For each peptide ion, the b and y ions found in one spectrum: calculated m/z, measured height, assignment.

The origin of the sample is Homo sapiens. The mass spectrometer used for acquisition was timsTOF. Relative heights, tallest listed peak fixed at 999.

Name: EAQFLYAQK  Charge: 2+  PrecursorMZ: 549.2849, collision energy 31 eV
329.146	598	b3+
346.208	851	y3+
476.214	542	b4+
509.272	809	y4+
622.356	872	y5+
769.424	999	y6+
897.483	232	y7+
968.520	408	y8+

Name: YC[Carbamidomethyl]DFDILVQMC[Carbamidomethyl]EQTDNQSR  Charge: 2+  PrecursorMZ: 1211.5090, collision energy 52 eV
439.128	666	b3+
504.252	907	y4+
701.224	609	b5+
814.308	999	b6+
848.386	390	y7+
927.392	230	b7+
1026.460	758	b8+
1154.519	907	b9+
1268.499	517	y10+

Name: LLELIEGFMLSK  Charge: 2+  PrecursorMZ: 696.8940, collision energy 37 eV
227.175	599	b2+
234.145	331	y2+
347.229	452	y3+
356.218	410	b3+
469.302	999	b4+
478.269	605	y4+
582.386	704	b5+
625.338	500	y5+
682.359	273	y6+
711.429	715	b6+
811.402	894	y7+
924.486	415	y8+
1037.570	158	y9+
1166.613	158	y10+

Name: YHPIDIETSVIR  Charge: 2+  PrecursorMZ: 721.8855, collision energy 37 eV
301.130	948	b2+
575.351	662	y5+
704.394	581	y6+
739.377	510	b6+
817.478	459	y7+
932.505	744	y8+
1045.589	489	y9+
1142.642	999	y10+

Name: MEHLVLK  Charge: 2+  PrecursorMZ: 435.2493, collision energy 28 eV
260.197	467	y2+
398.149	999	b3+
472.349	532	y4+
511.233	188	b4+
609.408	581	y5+
610.302	672	b5+
723.386	221	b6+
738.451	360	y6+

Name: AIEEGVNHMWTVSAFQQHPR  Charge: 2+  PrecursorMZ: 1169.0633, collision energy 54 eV
443.214	999	b4+
883.453	758	y7+
970.485	322	y8+
1069.554	886	y9+
1170.601	322	y10+
1356.681	902	y11+
1367.641	902	b12+

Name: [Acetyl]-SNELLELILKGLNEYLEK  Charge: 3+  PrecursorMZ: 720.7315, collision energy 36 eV
373.135	816	b3+
486.219	833	b4+
599.304	466	b5+
626.861	916	b11++
781.445	466	y13++
837.987	458	y14++
959.051	999	y16++

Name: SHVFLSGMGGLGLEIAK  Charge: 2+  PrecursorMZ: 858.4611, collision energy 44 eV
225.098	876	b2+
324.167	999	b3+
471.235	280	b4+
584.319	219	b5+
630.382	543	y6+
671.351	762	b6+
728.373	683	b7+
743.466	596	y7+
800.488	727	y8+
857.509	526	y9+
859.413	473	b8+
916.435	421	b9+
973.456	228	b10+
988.550	175	y10+
1045.571	570	y11+
1132.603	456	y12+
1245.687	447	y13+
1392.755	833	y14+
1491.824	88	y15+

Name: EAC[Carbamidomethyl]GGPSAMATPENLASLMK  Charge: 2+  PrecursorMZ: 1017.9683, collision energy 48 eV
361.118	686	b3+
475.161	447	b5+
549.307	932	y5+
572.213	336	b6+
659.245	507	b7+
730.282	373	b8+
776.433	649	y7+
861.323	410	b9+
932.360	574	b10+
1002.529	999	y9+
1103.577	768	y10+
1174.614	328	y11+
1305.654	164	y12+

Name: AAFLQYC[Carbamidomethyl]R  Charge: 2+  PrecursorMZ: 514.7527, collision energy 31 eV
335.150	416	y2+
498.213	448	y3+
531.293	788	b5+
626.271	184	y4+
739.356	999	y5+
886.424	130	y6+
957.461	108	y7+

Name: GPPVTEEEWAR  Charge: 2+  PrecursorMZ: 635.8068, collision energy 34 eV
351.203	555	b4+
452.250	659	b5+
561.278	744	y4+
690.321	157	y5+
819.363	196	y6+
839.378	65	b8+
920.411	725	y7+
1019.479	999	y8+
1116.532	438	y9+

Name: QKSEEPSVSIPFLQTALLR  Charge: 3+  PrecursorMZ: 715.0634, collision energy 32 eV
288.203	227	y2+
401.287	117	y3+
443.219	227	b8++
472.324	148	y4+
486.735	295	b9++
529.821	999	y9++
573.372	161	y5+
591.804	402	b11++
602.278	137	b5+
701.430	72	y6+
786.363	172	b7+
814.515	192	y7+
885.431	209	b8+
961.583	220	y8+
972.463	254	b9+
985.036	134	b18++
1058.636	230	y9+
1085.547	196	b10+

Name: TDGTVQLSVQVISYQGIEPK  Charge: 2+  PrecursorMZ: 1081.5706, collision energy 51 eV
373.208	500	y3+
474.219	819	b5+
486.292	999	y4+
543.314	882	y5+
602.278	521	b6+
671.372	670	y6+
802.394	446	b8+
921.468	872	y8+
1034.552	638	y9+
1261.679	553	y11+